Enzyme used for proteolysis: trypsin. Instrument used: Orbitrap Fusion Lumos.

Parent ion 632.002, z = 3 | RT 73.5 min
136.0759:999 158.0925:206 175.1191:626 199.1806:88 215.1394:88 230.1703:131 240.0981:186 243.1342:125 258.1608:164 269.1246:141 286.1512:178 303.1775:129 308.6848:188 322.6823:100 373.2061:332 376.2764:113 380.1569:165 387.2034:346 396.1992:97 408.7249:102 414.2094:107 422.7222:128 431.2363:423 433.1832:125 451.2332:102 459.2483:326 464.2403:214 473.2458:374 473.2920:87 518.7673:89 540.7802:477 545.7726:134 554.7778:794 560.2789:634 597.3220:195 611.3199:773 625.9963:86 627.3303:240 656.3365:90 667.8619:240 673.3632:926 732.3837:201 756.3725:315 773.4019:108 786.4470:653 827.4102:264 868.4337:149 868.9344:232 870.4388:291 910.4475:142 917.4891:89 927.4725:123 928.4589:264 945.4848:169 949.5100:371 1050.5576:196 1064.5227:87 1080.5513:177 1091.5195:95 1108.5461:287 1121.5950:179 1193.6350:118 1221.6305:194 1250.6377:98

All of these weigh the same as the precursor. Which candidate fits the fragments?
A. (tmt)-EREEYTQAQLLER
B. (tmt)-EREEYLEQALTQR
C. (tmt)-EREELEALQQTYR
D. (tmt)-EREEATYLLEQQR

Which one? D, (tmt)-EREEATYLLEQQR. The counts of b and y ions that match are 7 for A, 8 for B, 7 for C and 23 for D.

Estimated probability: 98%
Explained peaks: 175.1191 (y1), 303.1775 (y2), 431.2363 (y3), 560.2789 (y4), 673.3632 (y5), 786.4470 (y6), 949.5100 (y7), 1050.5576 (y8), 1121.5950 (y9), 1250.6377 (y10), 258.1608 (b2^2), 322.6823 (b3^2), 773.4019 (b4), 387.2034 (b4^2), 422.7222 (b5^2), 945.4848 (b6), 473.2458 (b6^2), 1108.5461 (b7), 554.7778 (b7^2), 1221.6305 (b8), 611.3199 (b8^2), 667.8619 (b9^2), 732.3837 (b10^2), 158.0925 (y1-NH3), 286.1512 (y2-NH3), 414.2094 (y3-NH3), 656.3365 (y5-NH3), 627.3303 (b3-NH3), 756.3725 (b4-NH3), 827.4102 (b5-NH3), 927.4725 (b6-H2O), 928.4589 (b6-NH3), 464.2403 (b6-H2O^2), 1091.5195 (b7-NH3), 545.7726 (b7-H2O^2), 917.4891 (a6), 1080.5513 (a7), 1193.6350 (a8), 625.9963 (p-H2O^3), 215.1394 (int. LE-CO), 243.1342 (int. LE), 136.0759 (imm(Y)), 230.1703 (cleaved tag)